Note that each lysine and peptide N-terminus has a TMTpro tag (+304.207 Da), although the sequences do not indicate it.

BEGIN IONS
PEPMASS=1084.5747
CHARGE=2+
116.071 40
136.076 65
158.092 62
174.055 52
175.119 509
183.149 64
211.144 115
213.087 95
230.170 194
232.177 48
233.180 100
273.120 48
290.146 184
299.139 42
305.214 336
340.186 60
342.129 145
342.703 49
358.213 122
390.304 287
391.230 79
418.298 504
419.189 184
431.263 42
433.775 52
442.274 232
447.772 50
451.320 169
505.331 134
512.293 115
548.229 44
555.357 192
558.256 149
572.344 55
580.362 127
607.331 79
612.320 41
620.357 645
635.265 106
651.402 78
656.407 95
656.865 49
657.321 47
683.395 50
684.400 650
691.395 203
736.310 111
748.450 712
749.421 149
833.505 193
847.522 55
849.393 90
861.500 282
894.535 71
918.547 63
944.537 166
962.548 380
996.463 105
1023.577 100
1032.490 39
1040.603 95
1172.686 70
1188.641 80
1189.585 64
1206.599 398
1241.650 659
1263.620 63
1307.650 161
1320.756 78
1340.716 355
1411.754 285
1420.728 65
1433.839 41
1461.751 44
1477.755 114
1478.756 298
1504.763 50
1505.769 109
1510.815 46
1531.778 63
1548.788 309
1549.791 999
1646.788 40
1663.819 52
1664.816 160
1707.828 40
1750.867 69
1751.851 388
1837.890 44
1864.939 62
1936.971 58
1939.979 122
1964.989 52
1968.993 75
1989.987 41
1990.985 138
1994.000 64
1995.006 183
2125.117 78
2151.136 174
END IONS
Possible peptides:
  LSDAGITPLFLTSQ(deam)EDR (prob. 0.99)
Modified residues: deamidation on Q14
Elemental formula: C89[13C]7H155N21[15N]2O33
Monoisotopic mass: 2167.1333 Da
Share of listed intensity explained: 38%
Bond coverage: 15 of 16
Order not shown by the fragments: P8-L9
Identified fragments:
158.092	y1-NH3
175.119	y1
273.120	y2-NH3
290.146	y2
305.214	tag ion
358.213	int PLF
390.304	a1
418.298	b1
419.189	y3
505.331	b2
548.229	y4
572.344	int PLFLT
620.357	b3
635.265	y5
691.395	b4
736.310	y6
833.505	a6
849.393	y7
861.500	b6
944.537	b7-H2O
962.548	b7
996.463	y8
1172.686	b9
1206.599	y10
1307.650	y11
1420.728	y12
1477.755	y13
1548.788	y14
1646.788	y15-NH3
1663.819	y15

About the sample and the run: The origin of the sample is Mus musculus. Sample details: strain: C57BL/6J; genotype: wild type; mixed in run: ages 6, 15, 24 and 30 months. Cleaved with trypsin. For these measurements the instrument was Orbitrap Fusion Lumos.